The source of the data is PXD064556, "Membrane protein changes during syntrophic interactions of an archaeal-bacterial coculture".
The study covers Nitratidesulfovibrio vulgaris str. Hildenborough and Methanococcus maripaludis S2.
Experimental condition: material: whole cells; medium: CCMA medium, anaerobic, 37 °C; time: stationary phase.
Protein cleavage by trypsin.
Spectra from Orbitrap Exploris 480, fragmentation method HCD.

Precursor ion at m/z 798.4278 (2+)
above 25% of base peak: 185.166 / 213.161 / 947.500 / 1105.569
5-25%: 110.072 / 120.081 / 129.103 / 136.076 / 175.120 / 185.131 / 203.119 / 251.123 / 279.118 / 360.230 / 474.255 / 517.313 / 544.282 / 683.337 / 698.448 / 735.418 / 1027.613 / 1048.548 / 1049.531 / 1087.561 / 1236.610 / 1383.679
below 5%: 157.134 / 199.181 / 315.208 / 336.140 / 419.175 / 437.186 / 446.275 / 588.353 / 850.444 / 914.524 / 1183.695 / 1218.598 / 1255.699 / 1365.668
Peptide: IVFMGTPDFAAASLR 90%
PTMs: none | Elemental formula: C73H114N18O20S | Precursor mass error: +14.6 ppm | Intensity explained: 84% | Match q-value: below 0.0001 | Protein: Methionyl-tRNA formyltransferase (fmt, Q725Q9) | Observed mass: 1594.841 Da
Fragment ions: imm F (120.081) | y1 (175.120) | a2 (185.166) | b2 (213.161) | internal FM-CO (251.123) | internal FM (279.118) | internal FMG (336.140) | b3 (360.230) | internal FMGT (437.186) | y4 (446.275) | y9²⁺ (474.255) | y5 (517.313) | y11-H2O²⁺ (544.282) | y6 (588.353) | y13-H2O²⁺ (683.337) | y7 (735.418) | y8 (850.444) | y9 (947.500) | y10 (1048.548) | y11-H2O (1087.561) | y11 (1105.569) | y12-H2O (1218.598) | y12 (1236.610) | y13-H2O (1365.668) | y13 (1383.679)
Likely co-fragmented peptide: LAVGAGVLTDPEVLIK, charge 2, m/z 797.98; its peaks: b2 (185.131) | y6 (698.448) | y8 (914.524) | y9 (1027.613) | y11 (1183.695)